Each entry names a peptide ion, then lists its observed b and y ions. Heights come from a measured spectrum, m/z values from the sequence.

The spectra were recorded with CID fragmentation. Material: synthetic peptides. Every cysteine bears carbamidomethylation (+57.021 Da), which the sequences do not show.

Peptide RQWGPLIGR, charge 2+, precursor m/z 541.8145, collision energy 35
* (175.119 m/z, 1801) [y1]
* (232.140 m/z, 1000) [y2]
* (264.638 m/z, 200) [b4++]
* (285.167 m/z, 1000) [b2]
* (313.164 m/z, 600) [b5++]
* (345.224 m/z, 800) [y3]
* (369.706 m/z, 300) [b6++]
* (399.735 m/z, 200) [y7++]
* (426.248 m/z, 400) [b7++]
* (454.759 m/z, 1300) [b8++]
* (458.309 m/z, 200) [y4]
* (463.764 m/z, 500) [y8++]
* (471.246 m/z, 1300) [b3]
* (528.268 m/z, 2300) [b4]
* (555.361 m/z, 1500) [y5]
* (612.383 m/z, 3000) [y6]
* (625.320 m/z, 400) [b5]
* (738.405 m/z, 6401) [b6]
* (798.462 m/z, 6499) [y7]
* (851.489 m/z, 6602) [b7]
* (908.510 m/z, 6001) [b8]
* (926.521 m/z, 10000) [y8]

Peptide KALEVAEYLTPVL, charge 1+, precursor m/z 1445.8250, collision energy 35
* (541.334 m/z, 200) [b5]
* (612.372 m/z, 200) [b6]
* (705.418 m/z, 100) [y6]
* (741.414 m/z, 400) [b7]
* (904.477 m/z, 1100) [b8]
* (1017.562 m/z, 2800) [b9]
* (1118.609 m/z, 10000) [b10]
* (1215.662 m/z, 300) [b11]
* (1314.730 m/z, 2400) [b12]

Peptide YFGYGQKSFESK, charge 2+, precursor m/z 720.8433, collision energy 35
* (234.145 m/z, 2800) [y2]
* (311.139 m/z, 2200) [b2]
* (363.187 m/z, 400) [y3]
* (368.160 m/z, 2100) [b3]
* (422.703 m/z, 100) [b7++]
* (427.224 m/z, 200) [y7++]
* (455.735 m/z, 900) [y8++]
* (510.256 m/z, 1000) [y4]
* (531.224 m/z, 500) [b4]
* (537.267 m/z, 1200) [y9++]
* (539.753 m/z, 200) [b9++]
* (565.777 m/z, 10000) [y10++]
* (588.245 m/z, 300) [b5]
* (597.288 m/z, 3301) [y5]
* (639.312 m/z, 5298) [y11++]
* (647.791 m/z, 300) [b11++]
* (725.383 m/z, 300) [y6]
* (844.399 m/z, 1000) [b7]
* (853.441 m/z, 900) [y7]
* (910.463 m/z, 7002) [y8]
* (931.431 m/z, 800) [b8]
* (1073.526 m/z, 1500) [y9]
* (1078.499 m/z, 600) [b9]
* (1130.548 m/z, 7002) [y10]
* (1207.542 m/z, 5898) [b10]
* (1277.616 m/z, 400) [y11]
* (1294.574 m/z, 1000) [b11]

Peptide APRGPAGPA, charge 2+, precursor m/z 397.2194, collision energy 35
* (169.097 m/z, 400) [b2]
* (187.108 m/z, 4399) [y2]
* (244.129 m/z, 2900) [y3]
* (304.169 m/z, 300) [b7++]
* (315.166 m/z, 200) [y4]
* (325.198 m/z, 600) [b3]
* (352.696 m/z, 10000) [b8++]
* (361.701 m/z, 3101) [y8++]
* (382.220 m/z, 300) [b4]
* (469.241 m/z, 400) [y6]
* (479.272 m/z, 400) [b5]
* (550.310 m/z, 4500) [b6]
* (607.331 m/z, 7300) [b7]
* (625.342 m/z, 700) [y7]
* (704.384 m/z, 100) [b8]
* (722.394 m/z, 100) [y8]

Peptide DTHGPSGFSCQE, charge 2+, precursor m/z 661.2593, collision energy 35
* (276.119 m/z, 1600) [y2]
* (354.141 m/z, 300) [b3]
* (411.162 m/z, 300) [b4]
* (436.150 m/z, 1899) [y3]
* (443.688 m/z, 300) [b9++]
* (508.215 m/z, 200) [b5]
* (523.182 m/z, 5200) [y4]
* (523.703 m/z, 1400) [b10++]
* (553.222 m/z, 200) [y10++]
* (587.733 m/z, 9302) [b11++]
* (595.247 m/z, 2000) [b6]
* (603.746 m/z, 900) [y11++]
* (652.269 m/z, 9800) [b7]
* (670.250 m/z, 300) [y5]
* (727.272 m/z, 1600) [y6]
* (799.337 m/z, 10000) [b8]
* (886.369 m/z, 3201) [b9]
* (911.356 m/z, 200) [y8]
* (968.378 m/z, 700) [y9]
* (1046.400 m/z, 3201) [b10]
* (1105.437 m/z, 300) [y10]
* (1174.458 m/z, 1000) [b11]